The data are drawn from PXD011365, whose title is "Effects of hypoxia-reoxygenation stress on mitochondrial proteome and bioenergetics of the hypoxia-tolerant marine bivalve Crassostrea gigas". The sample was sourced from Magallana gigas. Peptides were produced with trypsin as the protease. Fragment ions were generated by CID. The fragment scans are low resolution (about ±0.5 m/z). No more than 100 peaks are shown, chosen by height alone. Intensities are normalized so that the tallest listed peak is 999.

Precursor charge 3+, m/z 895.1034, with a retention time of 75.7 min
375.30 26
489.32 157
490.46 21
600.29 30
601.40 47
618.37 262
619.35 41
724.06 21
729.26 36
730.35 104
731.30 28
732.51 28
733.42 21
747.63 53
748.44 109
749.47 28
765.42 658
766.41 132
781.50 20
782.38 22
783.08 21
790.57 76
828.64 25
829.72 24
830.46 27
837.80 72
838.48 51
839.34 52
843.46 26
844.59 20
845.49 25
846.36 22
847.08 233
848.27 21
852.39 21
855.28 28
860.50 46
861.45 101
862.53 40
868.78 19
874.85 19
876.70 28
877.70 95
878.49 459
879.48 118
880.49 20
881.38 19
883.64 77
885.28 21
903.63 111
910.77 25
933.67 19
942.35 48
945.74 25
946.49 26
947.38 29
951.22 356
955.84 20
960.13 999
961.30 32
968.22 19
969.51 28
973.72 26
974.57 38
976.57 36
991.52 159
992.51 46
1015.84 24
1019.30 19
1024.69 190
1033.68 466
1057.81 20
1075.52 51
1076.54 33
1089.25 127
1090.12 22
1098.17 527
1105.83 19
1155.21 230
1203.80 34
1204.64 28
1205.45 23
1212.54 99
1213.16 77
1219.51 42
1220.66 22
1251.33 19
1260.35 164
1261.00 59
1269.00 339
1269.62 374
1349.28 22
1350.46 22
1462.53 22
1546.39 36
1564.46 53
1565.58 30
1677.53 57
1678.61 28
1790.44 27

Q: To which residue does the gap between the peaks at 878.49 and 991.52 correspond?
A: A difference of 113.03 is observed; it matches leucine or isoleucine (L/I), residue mass 113.08.

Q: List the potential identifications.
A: KISQSGEDMVEEMDLIIFENDLK
Reliability: 0.99

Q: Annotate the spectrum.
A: 375.30: y3; 489.32: y4; 490.46: y4 13C; 600.29: y5-H2O; 601.40: b6; 618.37: y5; 619.35: y5 13C; 730.35: b7; 731.30: b7 13C; 748.44: y6-NH3; 749.47: y6-NH3 13C; 765.42: y6; 766.41: y6 13C; 790.57: b14 2+; 847.08: b15 2+; 860.50: y7-H2O; 861.45: y7-NH3; 862.53: y7-NH3 13C; 878.49: y7; 879.48: y7 13C; 903.63: b16 2+; 951.22: b17-H2O 2+; 960.13: b17 2+; 974.57: y8-NH3; 976.57: b9; 991.52: y8; 992.51: y8 13C; 1024.69: b18-H2O 2+; 1033.68: b18 2+; 1075.52: b10; 1076.54: b10 13C; 1089.25: b19-H2O 2+; 1098.17: b19 2+; 1155.21: b20 2+; 1212.54: b21 2+ or y21-H2O 2+; 1260.35: b22-H2O 2+; 1269.00: b22 2+

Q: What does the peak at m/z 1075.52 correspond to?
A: The annotation at m/z 1075.52 is b10, which stands for the first 10 residues (KISQSGEDMV), charge 1+.

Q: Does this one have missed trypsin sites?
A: 1, namely after K1.